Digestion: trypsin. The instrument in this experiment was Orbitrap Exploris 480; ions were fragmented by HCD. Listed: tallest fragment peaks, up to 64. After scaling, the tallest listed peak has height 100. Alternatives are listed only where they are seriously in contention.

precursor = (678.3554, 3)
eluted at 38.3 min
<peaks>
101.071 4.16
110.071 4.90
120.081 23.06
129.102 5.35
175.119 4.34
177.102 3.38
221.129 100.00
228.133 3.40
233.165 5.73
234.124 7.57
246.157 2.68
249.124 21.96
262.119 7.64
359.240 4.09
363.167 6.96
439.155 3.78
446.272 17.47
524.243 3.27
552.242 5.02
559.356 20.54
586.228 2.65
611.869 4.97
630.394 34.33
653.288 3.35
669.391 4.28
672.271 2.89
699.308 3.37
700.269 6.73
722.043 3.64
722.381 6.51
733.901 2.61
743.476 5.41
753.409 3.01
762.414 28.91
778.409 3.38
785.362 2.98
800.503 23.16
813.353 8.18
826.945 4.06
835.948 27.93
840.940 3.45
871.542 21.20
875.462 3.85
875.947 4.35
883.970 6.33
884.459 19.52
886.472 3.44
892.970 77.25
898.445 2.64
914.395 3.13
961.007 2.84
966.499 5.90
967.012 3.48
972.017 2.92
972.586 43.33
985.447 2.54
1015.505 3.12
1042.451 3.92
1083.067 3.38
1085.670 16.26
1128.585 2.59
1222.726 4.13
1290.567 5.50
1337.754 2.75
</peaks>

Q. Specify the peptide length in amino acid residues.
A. Its length is 19 residues.

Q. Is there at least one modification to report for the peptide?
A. Nope.

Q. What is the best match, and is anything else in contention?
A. TFNFGEDHLTAGIALSIAR
Confidence: near certain
Could also be: none

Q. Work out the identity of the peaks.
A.
H immonium 110.071
F immonium 120.081
y1 175.119
a2 221.129
FN-CO internal 234.124
y2 246.157
b2 249.124
FN internal 262.119
y3 359.240
b3 363.167
GEDH internal 439.155
y4 446.272
y5 559.356
y12^2 611.869
y6 630.394
y14^2 733.901
y7 743.476
y15-H2O^2 753.409
y15^2 762.414
y8 800.503
y16-H2O^2 826.945
y16^2 835.948
y9 871.542
y17-H2O^2 883.970
y17-NH3^2 884.459
y17^2 892.970
y18^2 966.499
y10 972.586
y11 1085.670
y12 1222.726
b12 1290.567
y13 1337.754

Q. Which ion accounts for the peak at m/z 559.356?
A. Peak m/z 559.356 -> y5: the last 5 residues (LSIAR), charge 1+.

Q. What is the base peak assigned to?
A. Ion a2 is the peak at m/z 221.129: the first 2 residues (TF), charge 1+, minus CO.

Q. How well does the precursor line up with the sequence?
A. By calculation the m/z is 678.3532, which means an error of +3.2 ppm.